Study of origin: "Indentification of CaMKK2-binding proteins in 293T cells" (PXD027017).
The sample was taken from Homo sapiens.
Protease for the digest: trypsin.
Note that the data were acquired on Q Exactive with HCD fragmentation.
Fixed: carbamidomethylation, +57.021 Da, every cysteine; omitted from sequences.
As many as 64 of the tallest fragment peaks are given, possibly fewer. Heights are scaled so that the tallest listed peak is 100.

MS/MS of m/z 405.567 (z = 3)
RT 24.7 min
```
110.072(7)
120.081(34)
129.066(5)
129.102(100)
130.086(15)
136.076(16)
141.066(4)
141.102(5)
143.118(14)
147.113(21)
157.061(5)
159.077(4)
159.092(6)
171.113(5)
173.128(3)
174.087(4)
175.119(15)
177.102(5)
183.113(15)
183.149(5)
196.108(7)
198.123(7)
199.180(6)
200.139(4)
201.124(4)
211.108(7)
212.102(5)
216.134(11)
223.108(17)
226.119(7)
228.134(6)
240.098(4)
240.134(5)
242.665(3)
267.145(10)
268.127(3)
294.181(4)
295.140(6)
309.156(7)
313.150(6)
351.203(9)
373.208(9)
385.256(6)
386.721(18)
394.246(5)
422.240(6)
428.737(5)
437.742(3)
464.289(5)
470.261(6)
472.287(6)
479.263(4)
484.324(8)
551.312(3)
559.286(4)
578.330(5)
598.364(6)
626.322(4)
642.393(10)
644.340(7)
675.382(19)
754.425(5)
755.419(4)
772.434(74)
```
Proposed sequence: LNSKPPNIGFK
Conf.: very high, 99%
Modifications: none
Chemical formula: C56H91N15O15
Backbone bonds with an ion: 8 of 10
Species: Homo sapiens
Stretches of unproven order: L1-N2, S3-K4
Labelled peaks: 120.081 imm F | 129.102 y1-H2O | 130.086 y1-NH3 | 147.113 y1 | 200.139 a2 | 211.108 b2-NH3 | 228.134 b2 | 294.181 y2 | 309.156 int PPN | 351.203 y3 | 386.721 y7^2+ | 422.240 int PPNI | 464.289 y4 | 479.263 int PPNIG | 578.330 y5 | 675.382 y6 | 772.434 y7